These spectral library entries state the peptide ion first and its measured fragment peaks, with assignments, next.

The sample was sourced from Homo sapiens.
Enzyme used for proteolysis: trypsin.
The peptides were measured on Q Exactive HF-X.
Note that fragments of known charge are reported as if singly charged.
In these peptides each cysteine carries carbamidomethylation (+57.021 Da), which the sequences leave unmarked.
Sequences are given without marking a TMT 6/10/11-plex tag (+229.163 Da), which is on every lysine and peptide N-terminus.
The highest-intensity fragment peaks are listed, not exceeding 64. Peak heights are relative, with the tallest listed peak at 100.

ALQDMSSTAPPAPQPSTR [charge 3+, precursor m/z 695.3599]
mz[101.071]=5 = imm. Q
mz[102.055]=4
mz[104.053]=24 = imm. M
mz[110.072]=13
mz[112.087]=4 = imm. R-NH3
mz[115.087]=4
mz[120.081]=6
mz[136.076]=8
mz[141.103]=9 = internal AP-CO
mz[153.066]=7
mz[155.126]=4
mz[156.124]=4
mz[158.093]=4 = y1-NH3
mz[169.098]=10 = internal AP
mz[171.077]=6
mz[173.150]=5
mz[175.119]=16 = y1
mz[186.153]=3
mz[188.160]=4
mz[195.113]=8 = internal PP
mz[219.080]=4 = internal MS
mz[226.119]=11 = internal PQ
mz[230.171]=68 = tag ion
mz[240.099]=6
mz[248.182]=26
mz[273.213]=5 = a1
mz[301.208]=13 = b1
mz[376.277]=11
mz[414.293]=13 = b2
mz[443.226]=9 = y4-NH3
mz[460.253]=24 = y4
mz[475.758]=18 = y9 2+
mz[491.263]=6 = internal PPAPQ
mz[531.294]=10
mz[542.352]=20 = b3
mz[576.335]=4
mz[657.379]=100 = b4
mz[662.849]=6
mz[685.365]=49 = y6
mz[756.402]=10 = y7
mz[787.414]=5
mz[788.420]=23 = b5
mz[847.457]=3 = a6
mz[853.455]=50 = y8
mz[857.443]=4 = b6-H2O
mz[875.452]=28 = b6
mz[933.480]=5 = y9-NH3
mz[934.484]=6 = a7
mz[944.473]=3 = b7-H2O
mz[945.477]=5
mz[950.508]=30 = y9
mz[951.511]=62
mz[962.483]=7 = b7
mz[1021.548]=6 = y10
mz[1045.522]=11 = b8-H2O
mz[1063.532]=6 = b8
mz[1116.558]=4 = b9-H2O
mz[1169.570]=10
mz[1326.696]=43
mz[1326.780]=14
mz[1389.852]=8
mz[1624.847]=3
mz[1945.175]=6
mz[2085.096]=17
Match confidence: almost certain, 99%

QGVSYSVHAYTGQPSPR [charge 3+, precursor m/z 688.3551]
mz[101.071]=3 = imm. Q
mz[102.055]=3
mz[110.072]=100 = imm. H
mz[112.087]=6 = imm. R-NH3
mz[115.087]=3
mz[136.076]=16 = imm. Y
mz[156.124]=4
mz[173.150]=4
mz[175.119]=13 = y1
mz[181.109]=6 = internal HA-CO
mz[209.104]=12 = internal HA
mz[212.140]=3
mz[230.171]=36 = tag ion
mz[235.109]=4 = internal AY
mz[248.182]=3
mz[252.135]=3
mz[255.146]=19 = y2-NH3
mz[272.173]=11 = y2
mz[280.130]=3
mz[298.142]=3
mz[320.125]=4
mz[354.157]=4
mz[358.230]=5 = b1
mz[376.277]=7
mz[415.252]=5 = b2
mz[439.231]=8 = y4-NH3
mz[456.258]=9 = y4
mz[473.330]=17
mz[486.325]=4 = a3
mz[515.323]=4
mz[530.277]=3
mz[583.341]=4 = b4-H2O
mz[601.352]=20 = b4
mz[629.347]=4
mz[641.339]=11 = y6
mz[736.421]=5 = a5
mz[742.387]=16 = y7
mz[746.406]=3 = b5-H2O
mz[764.417]=16 = b5
mz[823.453]=6 = a6
mz[833.438]=19 = b6-H2O
mz[851.449]=41 = b6
mz[905.451]=34 = y8
mz[922.521]=4 = a7
mz[923.525]=5 = a7 13C
mz[932.510]=10 = b7-H2O
mz[950.517]=28 = b7
mz[954.085]=3
mz[976.488]=18 = y9
mz[977.491]=25
mz[1087.577]=15 = b8
mz[1113.547]=20 = y10
mz[1158.615]=7 = b9
mz[1220.711]=4
mz[1221.195]=3
mz[1222.725]=3
mz[1376.311]=13
mz[1539.943]=11
mz[2064.291]=12
mz[2297.361]=5
mz[2453.487]=6
mz[2577.477]=3
mz[2593.493]=5
mz[2595.495]=12
Match confidence: almost certain, 99%

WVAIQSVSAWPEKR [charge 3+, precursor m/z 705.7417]
mz[101.071]=12 = imm. Q
mz[110.072]=10
mz[120.081]=5
mz[136.076]=4
mz[157.134]=4
mz[159.092]=40 = imm. W
mz[159.113]=4
mz[173.150]=8
mz[175.119]=24 = y1
mz[175.157]=4
mz[176.160]=6
mz[186.153]=6
mz[188.160]=7
mz[198.088]=8
mz[230.171]=100 = tag ion
mz[242.150]=5 = internal IQ
mz[256.131]=4
mz[258.122]=5 = internal AW
mz[258.161]=4
mz[261.131]=11
mz[311.170]=5
mz[357.192]=5
mz[376.277]=7
mz[377.259]=4
mz[388.256]=19 = a1
mz[416.251]=43 = b1
mz[487.326]=5 = a2
mz[515.320]=34 = b2
mz[515.351]=4 = y2-NH3
mz[532.378]=38 = y2
mz[584.361]=4 = internal PEK
mz[586.357]=70 = b3
mz[602.372]=5
mz[605.372]=4
mz[698.441]=9
mz[699.441]=51 = b4
mz[741.448]=31 = y4-NH3
mz[758.474]=47 = y4
mz[827.500]=25 = b5
mz[896.522]=13 = b6-H2O
mz[914.532]=11 = b6
mz[927.529]=4 = y5-NH3
mz[944.554]=19 = y5
mz[995.589]=5 = b7-H2O
mz[1015.592]=16 = y6
mz[1082.620]=4 = b8-H2O
mz[1085.599]=6 = y7-NH3
mz[1100.634]=7 = b8
mz[1102.624]=33 = y7
mz[1153.658]=5 = b9-H2O
mz[1201.693]=11 = y8
mz[1288.724]=23 = y9
mz[1399.762]=7 = y10-NH3
mz[1416.783]=21 = y10
mz[1444.781]=9
mz[1529.869]=13 = y11
mz[1543.847]=7
mz[1601.908]=22
mz[1700.977]=14
mz[1800.964]=5
mz[1941.072]=5
mz[1958.093]=15
mz[1960.100]=27
mz[2116.221]=100
Match confidence: almost certain, 99%